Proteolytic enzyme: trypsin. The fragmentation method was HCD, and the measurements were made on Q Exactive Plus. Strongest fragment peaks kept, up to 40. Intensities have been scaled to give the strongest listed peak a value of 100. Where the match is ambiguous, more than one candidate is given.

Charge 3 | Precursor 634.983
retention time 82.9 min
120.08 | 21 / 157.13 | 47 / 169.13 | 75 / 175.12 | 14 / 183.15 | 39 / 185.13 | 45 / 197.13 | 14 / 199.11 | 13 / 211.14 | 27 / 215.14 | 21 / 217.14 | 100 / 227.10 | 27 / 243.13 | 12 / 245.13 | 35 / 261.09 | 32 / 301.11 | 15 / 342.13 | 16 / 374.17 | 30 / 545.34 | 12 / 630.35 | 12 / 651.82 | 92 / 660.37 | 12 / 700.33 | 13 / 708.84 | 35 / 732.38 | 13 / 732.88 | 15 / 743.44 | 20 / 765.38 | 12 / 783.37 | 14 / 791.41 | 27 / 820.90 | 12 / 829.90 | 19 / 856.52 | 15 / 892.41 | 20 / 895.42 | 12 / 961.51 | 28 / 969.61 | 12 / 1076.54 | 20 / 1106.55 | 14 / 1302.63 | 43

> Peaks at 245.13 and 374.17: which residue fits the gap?
Observed 129.04, residue mass 129.04, matched to glutamate (E).

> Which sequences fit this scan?
IMEINPEN(deam)GIMDELRK (prob. 99%)

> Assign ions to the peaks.
y4	545.34
y5	660.37
y6	791.41
y8	961.51
y9	1076.54
y11	1302.63
y11^2+	651.82
y12^2+	708.84
y13^2+	765.38
y14^2+	829.90
y15^2+	895.42
b2	245.13
b3	374.17
y12-17^2+	700.33
y14-18^2+	820.90
a2	217.14
int(PE-28)	199.11
int(EI-28)	215.14
int(PE)	227.10
int(EI)	243.13
int(ME)	261.09
int(PEN(deam))	342.13

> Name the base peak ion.
m/z 217.14 is identified as a2, representing the first 2 residues (IM), charge 1+, minus CO.

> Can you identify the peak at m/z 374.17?
The ion at m/z 374.17 is b3, corresponding to the first 3 residues (IME), charge 1+.

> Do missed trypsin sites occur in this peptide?
The chain stayed uncut after R15, which makes 1.

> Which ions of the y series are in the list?
y4, y5, y6, y8, y9, y11, y12, y13, y14 and y15.